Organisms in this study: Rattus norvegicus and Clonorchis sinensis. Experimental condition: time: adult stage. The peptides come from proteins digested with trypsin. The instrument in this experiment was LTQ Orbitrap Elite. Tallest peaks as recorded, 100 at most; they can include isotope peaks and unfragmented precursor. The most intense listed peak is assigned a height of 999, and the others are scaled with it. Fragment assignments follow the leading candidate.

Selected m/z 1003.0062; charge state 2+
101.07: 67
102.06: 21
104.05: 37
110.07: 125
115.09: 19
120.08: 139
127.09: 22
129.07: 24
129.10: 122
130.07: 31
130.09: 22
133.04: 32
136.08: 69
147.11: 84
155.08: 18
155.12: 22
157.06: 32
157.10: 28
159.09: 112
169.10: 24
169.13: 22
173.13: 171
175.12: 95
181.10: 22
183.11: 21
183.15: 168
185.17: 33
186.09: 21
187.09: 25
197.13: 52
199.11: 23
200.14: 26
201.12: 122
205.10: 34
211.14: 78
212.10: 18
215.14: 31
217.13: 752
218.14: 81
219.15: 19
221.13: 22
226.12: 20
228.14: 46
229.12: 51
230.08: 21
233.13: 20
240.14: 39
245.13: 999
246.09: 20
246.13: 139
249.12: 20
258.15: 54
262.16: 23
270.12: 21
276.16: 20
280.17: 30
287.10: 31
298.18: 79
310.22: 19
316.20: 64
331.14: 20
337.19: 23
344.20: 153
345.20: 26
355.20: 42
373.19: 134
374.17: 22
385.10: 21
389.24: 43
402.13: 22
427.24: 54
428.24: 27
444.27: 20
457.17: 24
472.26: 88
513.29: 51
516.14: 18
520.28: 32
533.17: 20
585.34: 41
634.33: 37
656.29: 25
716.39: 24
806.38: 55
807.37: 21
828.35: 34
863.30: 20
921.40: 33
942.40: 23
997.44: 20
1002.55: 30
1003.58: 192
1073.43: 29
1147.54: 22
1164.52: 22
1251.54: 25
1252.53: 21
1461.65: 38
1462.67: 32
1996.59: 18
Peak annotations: 147.11 y1+ +K; 276.16 y2+ +E; 389.24 y3+ +L; 520.28 y4+ +M; 634.33 y5+ +N; 806.38 y7+ +GD; 921.40 y8+ +N(+0.98); 1164.52 y10+ +GW; 1251.54 y11+ +S; 201.12 b2+ +TV; 298.18 b3+ +P; 129.10 y1-H2O+; 130.09 y1-NH3+; 258.15 y2-H2O+; 183.11 b2-H2O+; 280.17 b3-H2O+; 427.24 b4-H2O+; 173.13 a2+; 287.10 int GDN; 310.22 int VPI; 331.14 int SGW; 344.20 int VPF; 355.20 int PISG; 374.17 int MLE; 402.13 int N(+0.98)GDN; 102.06 imm. E; 104.05 imm. M; 120.08 imm. F; 159.09 imm. W; 345.20 int VPF M+1; 428.24 b4-H2O+ M+1
Best hit: TVPFVPISGWN(+0.98)GDNMLEK
Match confidence: 98%
Competing matches: none in contention
PTMs: deamidation on N11
Molecular formula: C91H137N21O28S
From protein: Elongation factor 1-alpha (CLF_109937, B1WA65)
Location: 187-204
Taxon: Clonorchis sinensis
Precursor neutral mass: 2003.998 Da